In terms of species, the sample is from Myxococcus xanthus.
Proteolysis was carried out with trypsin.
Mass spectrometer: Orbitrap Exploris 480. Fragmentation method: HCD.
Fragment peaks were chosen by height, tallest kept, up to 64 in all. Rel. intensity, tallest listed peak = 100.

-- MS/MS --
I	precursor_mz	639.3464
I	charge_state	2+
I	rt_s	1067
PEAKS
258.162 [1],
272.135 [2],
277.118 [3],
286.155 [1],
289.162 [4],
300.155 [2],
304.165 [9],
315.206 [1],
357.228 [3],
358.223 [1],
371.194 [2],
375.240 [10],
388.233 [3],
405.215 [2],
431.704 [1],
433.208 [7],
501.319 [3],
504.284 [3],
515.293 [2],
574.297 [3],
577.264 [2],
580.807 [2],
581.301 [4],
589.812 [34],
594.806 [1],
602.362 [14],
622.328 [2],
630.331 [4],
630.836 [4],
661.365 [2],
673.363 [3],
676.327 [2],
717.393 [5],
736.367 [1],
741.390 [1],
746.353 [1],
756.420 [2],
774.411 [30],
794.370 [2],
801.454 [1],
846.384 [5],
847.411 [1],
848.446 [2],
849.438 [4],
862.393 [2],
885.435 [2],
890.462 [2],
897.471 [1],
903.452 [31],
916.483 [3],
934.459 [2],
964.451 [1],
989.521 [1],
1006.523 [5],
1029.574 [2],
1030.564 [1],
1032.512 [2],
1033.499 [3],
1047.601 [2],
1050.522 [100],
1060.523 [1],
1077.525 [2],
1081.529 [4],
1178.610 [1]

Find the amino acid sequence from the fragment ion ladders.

A neutral mass of 1276.678 Da follows from the precursor at m/z 639.3464 with charge 2+.

For the y series, read from the C-terminus and start from water plus a proton (19.018):
y2 289.162: +270.144 = a mass that would fit N + R
y3 388.233: +99.071 = V
y4 501.319: +113.086 = L/I
y5 602.362: +101.043 = T
y6 717.393: +115.031 = D
y7 774.411: +57.018 = G
y8 903.452: +129.041 = E
y9 1050.522: +147.070 = F
y10 1178.610: +128.088 = K
Intact peptide (MH+) less the final y ion: 99.08 = V

b ladder from the N-terminus, baseline proton = 1.007:
b(n) 375.240: +374.233 = a gap (residues unknown)
b(n) 504.284: +129.044 = E
b(n) 676.327: +172.043 = a mass that would fit D + G
b(n) 890.462: +214.135 = a mass that would fit L/I + T
MH+ minus water minus the last b ion: 369.21 = a gap (residues unknown)

Result: VKFEGDTLV[270.144 Da], incomplete where a mass is shown. L is written for L/I.

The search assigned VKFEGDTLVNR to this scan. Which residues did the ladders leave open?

The gap of 270.144 is NR, calculated 270.144.
Peptide mass: 1276.678 Da (calculated).

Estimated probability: 0.99
Interpreted peaks: y2-NH3 = 272.135 | internal-FE = 277.118 | y2 = 289.162 | b3-H2O = 357.228 | b3 = 375.240 | y3 = 388.233 | internal-KFE = 405.215 | y4 = 501.319 | b4 = 504.284 | y10-H2O²⁺ = 580.807 | y10-NH3²⁺ = 581.301 | y10²⁺ = 589.812 | y5 = 602.362 | precursor-NH3²⁺ = 630.836 | b6 = 676.327 | y6 = 717.393 | y7 = 774.411 | y8-H2O = 885.435 | b8 = 890.462 | y8 = 903.452 | y9-H2O = 1032.512 | y9-NH3 = 1033.499 | y9 = 1050.522 | y10 = 1178.610